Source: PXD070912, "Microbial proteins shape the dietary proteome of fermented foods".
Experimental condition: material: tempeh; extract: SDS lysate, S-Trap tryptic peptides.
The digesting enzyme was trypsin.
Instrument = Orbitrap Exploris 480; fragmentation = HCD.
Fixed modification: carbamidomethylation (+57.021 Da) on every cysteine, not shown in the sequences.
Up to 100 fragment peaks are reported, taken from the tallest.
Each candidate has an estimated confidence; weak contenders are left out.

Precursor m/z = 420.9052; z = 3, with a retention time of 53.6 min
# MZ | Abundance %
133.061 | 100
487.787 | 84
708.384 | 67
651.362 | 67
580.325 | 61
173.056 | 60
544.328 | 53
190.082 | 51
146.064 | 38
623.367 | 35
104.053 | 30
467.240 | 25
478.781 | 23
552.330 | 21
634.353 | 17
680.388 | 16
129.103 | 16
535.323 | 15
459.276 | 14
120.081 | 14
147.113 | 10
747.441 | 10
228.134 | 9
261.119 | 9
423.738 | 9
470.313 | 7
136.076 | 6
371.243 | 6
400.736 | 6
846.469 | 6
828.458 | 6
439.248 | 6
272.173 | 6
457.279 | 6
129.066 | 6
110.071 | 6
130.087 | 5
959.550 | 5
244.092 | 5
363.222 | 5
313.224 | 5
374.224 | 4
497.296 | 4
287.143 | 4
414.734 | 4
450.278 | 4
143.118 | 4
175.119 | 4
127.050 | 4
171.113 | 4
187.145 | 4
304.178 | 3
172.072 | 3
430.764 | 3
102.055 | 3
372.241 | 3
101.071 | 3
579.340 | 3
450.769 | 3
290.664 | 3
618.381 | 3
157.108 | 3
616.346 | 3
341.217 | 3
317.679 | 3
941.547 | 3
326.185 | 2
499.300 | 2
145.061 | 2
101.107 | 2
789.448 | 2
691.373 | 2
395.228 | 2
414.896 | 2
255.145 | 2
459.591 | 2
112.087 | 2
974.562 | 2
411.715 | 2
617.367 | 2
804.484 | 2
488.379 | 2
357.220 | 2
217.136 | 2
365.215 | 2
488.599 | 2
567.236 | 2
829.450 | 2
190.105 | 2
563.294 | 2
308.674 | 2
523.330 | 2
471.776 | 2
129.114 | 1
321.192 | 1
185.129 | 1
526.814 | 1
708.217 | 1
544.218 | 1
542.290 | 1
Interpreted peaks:
147.113: y1 +K
497.296: y4 +RGH
634.353: y5 +H
317.679: y5^2+
747.441: y6 +L
374.224: y6^2+
430.764: y7^2+ +L
459.276: y8^2+ +G
974.562: y9 +G
487.787: y9^2+
544.328: y10^2+ +L
363.222: y10^3+
287.143: b2 +[+42.0106]-ML
129.103: y1-H2O
130.087: y1-NH3
146.064: a1
228.134: int LGG
341.217: int LGGL
101.107: immonium K
104.053: immonium M
110.071: immonium H
112.087: immonium R-NH3
129.114: immonium R
Candidate peptides:
1) [+42.0106]-MLGGLLHRGHK (99%)
Calculated mass: 1259.6921 Da
Error: +1.3 ppm
Intensity explained: 30%
Stretches of unproven order: R8-H10